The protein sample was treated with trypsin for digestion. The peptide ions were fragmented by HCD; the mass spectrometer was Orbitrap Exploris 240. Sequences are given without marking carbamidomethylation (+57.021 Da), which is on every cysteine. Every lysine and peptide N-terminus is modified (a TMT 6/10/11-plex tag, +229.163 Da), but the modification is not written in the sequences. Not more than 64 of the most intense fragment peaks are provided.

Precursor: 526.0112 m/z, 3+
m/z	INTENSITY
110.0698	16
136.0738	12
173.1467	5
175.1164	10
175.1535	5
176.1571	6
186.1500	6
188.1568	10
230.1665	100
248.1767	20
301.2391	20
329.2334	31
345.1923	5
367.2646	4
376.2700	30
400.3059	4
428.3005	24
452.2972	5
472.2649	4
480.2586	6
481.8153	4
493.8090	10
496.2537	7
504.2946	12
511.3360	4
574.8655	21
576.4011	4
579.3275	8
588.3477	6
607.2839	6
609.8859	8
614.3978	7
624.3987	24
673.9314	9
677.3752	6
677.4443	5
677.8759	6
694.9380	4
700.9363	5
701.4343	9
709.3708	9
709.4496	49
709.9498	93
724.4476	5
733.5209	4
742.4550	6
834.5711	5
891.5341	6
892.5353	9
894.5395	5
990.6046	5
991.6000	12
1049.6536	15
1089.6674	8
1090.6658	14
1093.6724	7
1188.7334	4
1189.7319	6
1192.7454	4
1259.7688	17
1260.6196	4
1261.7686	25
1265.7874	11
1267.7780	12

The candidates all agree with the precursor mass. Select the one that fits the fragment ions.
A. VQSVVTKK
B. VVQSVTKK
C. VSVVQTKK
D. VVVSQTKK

D. Per candidate, the matched b and y ions number 7 for A, 9 for B, 9 for C and 12 for D.

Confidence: 99%
Labelled peaks: 230.1665 [tag ion], 329.2334 [b1+], 376.2700 [y1+], 428.3005 [b2+], 624.3987 [y7++], 574.8655 [y6++], 301.2391 [a1+], 1049.6536 [y5+], 614.3978 [b4+], 742.4550 [b5+], 834.5711 [y3+], 724.4476 [b5-H2O+], 400.3059 [a2+], 481.8153 [y4++], 733.5209 [y2+], 367.2646 [y2++]